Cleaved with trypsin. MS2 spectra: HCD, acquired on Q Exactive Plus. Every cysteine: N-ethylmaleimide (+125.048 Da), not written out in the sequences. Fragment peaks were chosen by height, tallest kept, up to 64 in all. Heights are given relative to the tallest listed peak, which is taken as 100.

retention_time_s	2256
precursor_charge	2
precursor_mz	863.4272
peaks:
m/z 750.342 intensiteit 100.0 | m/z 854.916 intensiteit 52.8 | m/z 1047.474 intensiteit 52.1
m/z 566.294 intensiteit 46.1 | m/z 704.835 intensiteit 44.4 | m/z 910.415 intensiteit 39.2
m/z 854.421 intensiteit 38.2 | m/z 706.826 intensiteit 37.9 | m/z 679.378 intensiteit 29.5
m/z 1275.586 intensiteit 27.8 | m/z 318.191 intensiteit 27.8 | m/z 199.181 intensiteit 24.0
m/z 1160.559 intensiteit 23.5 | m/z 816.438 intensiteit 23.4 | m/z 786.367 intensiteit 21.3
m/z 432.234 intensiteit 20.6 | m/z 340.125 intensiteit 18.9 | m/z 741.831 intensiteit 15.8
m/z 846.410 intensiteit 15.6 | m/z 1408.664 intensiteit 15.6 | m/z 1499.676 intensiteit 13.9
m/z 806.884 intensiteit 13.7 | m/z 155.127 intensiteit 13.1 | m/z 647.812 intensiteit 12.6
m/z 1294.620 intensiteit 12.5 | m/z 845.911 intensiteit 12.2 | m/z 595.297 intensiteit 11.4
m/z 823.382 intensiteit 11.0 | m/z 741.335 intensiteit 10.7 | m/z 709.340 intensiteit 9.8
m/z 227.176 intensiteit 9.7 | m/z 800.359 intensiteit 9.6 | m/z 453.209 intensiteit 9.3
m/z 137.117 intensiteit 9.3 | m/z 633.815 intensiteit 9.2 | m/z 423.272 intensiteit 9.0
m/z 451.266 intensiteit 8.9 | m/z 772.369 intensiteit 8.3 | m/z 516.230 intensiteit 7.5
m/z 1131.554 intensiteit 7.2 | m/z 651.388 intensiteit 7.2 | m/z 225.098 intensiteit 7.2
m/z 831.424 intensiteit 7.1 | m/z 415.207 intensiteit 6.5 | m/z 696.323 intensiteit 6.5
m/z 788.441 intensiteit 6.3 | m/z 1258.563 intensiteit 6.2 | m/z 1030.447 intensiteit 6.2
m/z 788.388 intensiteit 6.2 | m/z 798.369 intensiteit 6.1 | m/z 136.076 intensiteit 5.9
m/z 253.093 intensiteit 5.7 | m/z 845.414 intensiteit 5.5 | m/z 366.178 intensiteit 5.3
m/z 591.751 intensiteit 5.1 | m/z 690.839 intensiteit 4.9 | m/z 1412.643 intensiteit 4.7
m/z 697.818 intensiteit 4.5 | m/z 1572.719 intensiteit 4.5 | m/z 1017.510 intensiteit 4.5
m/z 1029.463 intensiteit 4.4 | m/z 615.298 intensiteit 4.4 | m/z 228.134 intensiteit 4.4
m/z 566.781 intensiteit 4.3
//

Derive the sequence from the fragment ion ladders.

The 2+ precursor at m/z 863.4272 corresponds to a neutral mass of 1724.840 Da.

The y-ion series, read from the C-terminus, with a start of 19.018 (water plus a proton):
y1 155.127: +136.109 = K(+8.01)
y2 318.191: +163.064 = Y
y3 432.234: +114.043 = N
y4 595.297: +163.063 = Y
y5 709.340: +114.043 = N
y6 823.382: +114.042 = N
y7 910.415: +87.033 = S
y8 1047.474: +137.059 = H
y9 1160.559: +113.085 = L/I
y10 1275.586: +115.027 = D
y11 1412.643: +137.057 = H
y12 1499.676: +87.033 = S
From: last y ion; to: whole peptide (MH+); difference: 226.17 = maybe L/I + L/I

The b series goes from the N-terminus, and its starting value is a proton (1.007):
b2 227.176: +226.169 = maybe L/I + L/I
b4 451.266: +224.090 = a gap (could be H + S, in either order)
b5 566.294: +115.028 = D
b6 679.378: +113.084 = L/I
b7 816.438: +137.060 = H
b9 1017.510: +201.072 = a gap (could be N + S, in either order)
b10 1131.554: +114.044 = N
b11 1294.620: +163.066 = Y
b12 1408.664: +114.044 = N
Remainder from the last b ion to MH+ minus water: 299.17 = a gap (could be L/I + W, in either order)

Sequence with mass gaps: (226.169 Da)SHDLHSNNYNYK(+8). L is written for L/I.

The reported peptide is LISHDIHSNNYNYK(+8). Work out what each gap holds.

- LI: calculated 226.168, observed 226.169
The whole peptide comes to 1724.836 Da, against 1724.840 measured.

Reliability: high, 99%
Peak assignments:
  136.076 Imm-Y
  137.117 y1-H2O
  155.127 y1
  199.181 a2
  225.098 SH internal
  227.176 b2
  253.093 HD internal
  318.191 y2
  340.125 SHD internal
  366.178 HDI internal
  415.207 y3-NH3
  423.272 a4
  432.234 y3
  451.266 b4
  453.209 ISHD internal
  566.294 b5
  595.297 y4
  647.812 b11 2+
  651.388 a6
  679.378 b6
  696.323 b12-NH3 2+
  697.818 y11-H2O 2+
  704.835 b12 2+
  706.826 y11 2+
  709.340 y5
  741.335 y12-H2O 2+
  741.831 y12-NH3 2+
  750.342 y12 2+
  786.367 b13 2+
  788.441 a7
  798.369 y13-NH3 2+
  806.884 y13 2+
  816.438 b7
  823.382 y6
  854.421 parent-H2O 2+
  854.916 parent-NH3 2+
  910.415 y7
  1017.510 b9
  1029.463 y8-H2O
  1030.447 y8-NH3
  1047.474 y8
  1131.554 b10
  1160.559 y9
  1258.563 y10-NH3
  1275.586 y10
  1294.620 b11
  1408.664 b12
  1412.643 y11
  1499.676 y12